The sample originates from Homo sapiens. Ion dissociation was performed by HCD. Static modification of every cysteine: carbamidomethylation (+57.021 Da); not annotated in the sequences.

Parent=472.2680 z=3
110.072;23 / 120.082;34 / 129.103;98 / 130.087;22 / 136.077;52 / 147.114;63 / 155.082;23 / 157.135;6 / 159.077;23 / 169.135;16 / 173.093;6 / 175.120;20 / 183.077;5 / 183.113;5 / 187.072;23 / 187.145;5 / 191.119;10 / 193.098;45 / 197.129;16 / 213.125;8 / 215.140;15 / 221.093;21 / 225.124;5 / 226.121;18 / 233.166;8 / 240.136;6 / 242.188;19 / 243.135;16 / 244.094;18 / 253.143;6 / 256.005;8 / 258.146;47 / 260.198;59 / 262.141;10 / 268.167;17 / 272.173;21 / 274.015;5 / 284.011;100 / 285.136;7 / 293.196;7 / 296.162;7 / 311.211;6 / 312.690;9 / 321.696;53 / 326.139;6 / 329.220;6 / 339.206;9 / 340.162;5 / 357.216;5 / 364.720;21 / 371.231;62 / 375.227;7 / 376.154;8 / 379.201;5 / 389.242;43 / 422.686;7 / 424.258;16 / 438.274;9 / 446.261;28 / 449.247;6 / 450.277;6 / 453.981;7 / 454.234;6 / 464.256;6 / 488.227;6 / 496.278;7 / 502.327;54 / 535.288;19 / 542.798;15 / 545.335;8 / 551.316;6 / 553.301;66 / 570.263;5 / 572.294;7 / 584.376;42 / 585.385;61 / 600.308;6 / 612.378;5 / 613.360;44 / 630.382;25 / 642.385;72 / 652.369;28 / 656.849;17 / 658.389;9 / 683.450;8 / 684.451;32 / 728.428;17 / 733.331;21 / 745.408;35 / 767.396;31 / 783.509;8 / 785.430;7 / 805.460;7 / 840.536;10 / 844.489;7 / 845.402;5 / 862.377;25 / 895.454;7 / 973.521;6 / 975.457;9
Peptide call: EALKEVDQIELK [0.98]
Formula: C62H107N15O22; Monoisotopic mass: 1413.7715 Da; Precursor mass error: +7.5 ppm; Bond coverage: 9 of 11; Organism: Homo sapiens; Neutral mass: 1413.782 Da; Residues the ladder does not order: E1-L3
Ion assignments:
147.114  y(1)
260.198  y(2)
389.242  y(3)
502.327  y(4)
630.382  y(5)
745.408  y(6)
844.489  y(7)
973.521  y(8)
551.316  y(9) 2+
129.103  y(1)-H2O
130.087  y(1)-NH3
242.188  y(2)-H2O
371.231  y(3)-H2O
612.378  y(5)-H2O
613.360  y(5)-NH3
542.798  y(9)-NH3 2+
183.077  b(2)-H2O
296.162  b(3)-H2O
424.258  b(4)-H2O
213.125  b(4)-NH3 2+
553.301  b(5)-H2O
652.369  b(6)-H2O
767.396  b(7)-H2O
895.454  b(8)-H2O
173.093  a(2)
339.206  internal KEV-H2O
357.216  internal KEV